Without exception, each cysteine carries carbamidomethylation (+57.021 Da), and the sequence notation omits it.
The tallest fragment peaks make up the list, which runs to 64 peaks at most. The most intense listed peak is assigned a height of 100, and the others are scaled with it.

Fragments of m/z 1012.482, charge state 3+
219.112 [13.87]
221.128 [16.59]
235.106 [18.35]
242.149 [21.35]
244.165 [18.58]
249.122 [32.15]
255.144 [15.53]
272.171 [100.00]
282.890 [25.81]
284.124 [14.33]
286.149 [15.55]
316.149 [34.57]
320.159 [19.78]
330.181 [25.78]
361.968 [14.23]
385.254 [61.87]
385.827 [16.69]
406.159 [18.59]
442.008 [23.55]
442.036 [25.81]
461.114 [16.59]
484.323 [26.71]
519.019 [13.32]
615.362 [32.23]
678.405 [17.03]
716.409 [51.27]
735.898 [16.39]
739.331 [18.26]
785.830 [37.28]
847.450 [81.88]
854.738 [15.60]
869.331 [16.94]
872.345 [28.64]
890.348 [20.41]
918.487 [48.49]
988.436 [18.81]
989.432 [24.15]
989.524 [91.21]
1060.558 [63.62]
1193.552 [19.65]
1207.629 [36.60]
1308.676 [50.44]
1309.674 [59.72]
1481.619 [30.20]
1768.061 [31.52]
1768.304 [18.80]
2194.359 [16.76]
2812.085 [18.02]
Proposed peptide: SLDMDGN(deam)GVVSFEEFVTFAAAMTMVLPR
Certainty: 0.90
Chemical formula: C134H207N31O43S3
Cleavages seen: 13 of 27
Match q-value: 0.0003
Taxon: Sparus aurata
Peaks accounted for:
219.112,FA internal
221.128,TF-CO internal
235.106,SF internal
249.122,TF internal
255.144,y2-NH3
272.171,y2
316.149,b3
320.159,TFA internal
385.254,y3
406.159,FEE internal
484.323,y4
615.362,y5
716.409,y6
847.450,y7
872.345,b9-H2O
890.348,b9
918.487,y8
989.524,y9
1060.558,y10
1207.629,y11
1308.676,y12
1309.674,y12 13C

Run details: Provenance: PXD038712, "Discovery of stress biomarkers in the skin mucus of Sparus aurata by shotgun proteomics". The sample analysed here came from Sparus aurata. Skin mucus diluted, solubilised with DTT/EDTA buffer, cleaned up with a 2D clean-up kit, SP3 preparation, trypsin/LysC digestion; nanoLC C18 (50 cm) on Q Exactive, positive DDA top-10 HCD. Recorded for this sample: material: skin mucus; treatment: hypoxia. The protease here was trypsin. The spectra were recorded on Q Exactive.